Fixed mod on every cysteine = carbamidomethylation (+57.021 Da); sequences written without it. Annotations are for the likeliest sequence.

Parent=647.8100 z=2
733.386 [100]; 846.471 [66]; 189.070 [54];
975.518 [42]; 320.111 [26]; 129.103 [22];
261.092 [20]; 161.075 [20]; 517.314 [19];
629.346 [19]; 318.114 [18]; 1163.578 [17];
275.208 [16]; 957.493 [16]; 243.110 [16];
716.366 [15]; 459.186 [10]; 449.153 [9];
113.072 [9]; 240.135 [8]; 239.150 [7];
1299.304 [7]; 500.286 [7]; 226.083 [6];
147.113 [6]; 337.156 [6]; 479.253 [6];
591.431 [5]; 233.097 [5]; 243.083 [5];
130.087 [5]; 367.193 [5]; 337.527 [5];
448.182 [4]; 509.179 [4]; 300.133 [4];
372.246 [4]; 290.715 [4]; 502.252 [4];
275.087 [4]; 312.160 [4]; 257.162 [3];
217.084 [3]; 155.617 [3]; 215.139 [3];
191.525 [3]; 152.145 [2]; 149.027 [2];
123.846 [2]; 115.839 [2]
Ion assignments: 129.103 is y1-H2O | 130.087 is y1-NH3 | 147.113 is y1 | 161.075 is a2 | 189.070 is b2 | 217.084 is internal SE | 233.097 is internal ME-CO | 243.083 is internal ME-H2O | 243.110 is internal NQ | 257.162 is internal QK | 261.092 is internal ME | 275.208 is y2 | 318.114 is internal GME | 320.111 is b3 | 449.153 is b4 | 459.186 is internal SENQ | 479.253 is y8-H2O++ | 500.286 is y4-NH3 | 517.314 is y4 | 716.366 is y6-NH3 | 733.386 is y6 | 846.471 is y7 | 975.518 is y8 | 1163.578 is y10
Proposed peptide: MGMEISENQKK
P(correct): 0.99
Competing matches: nothing close
Modified residues: none
Chemical formula: C52H91N15O19S2
Intensity explained: 78%
Backbone bonds with an ion: 8 of 10
Protein: Spermatogenesis-associated protein 13 (SPATA13, Q96N96)
Residues: 569-579
Taxon: Homo sapiens
Residues whose order the peaks leave open: S6-E7, N8-Q9

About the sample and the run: The sample was taken from Homo sapiens. The fragments were produced by HCD.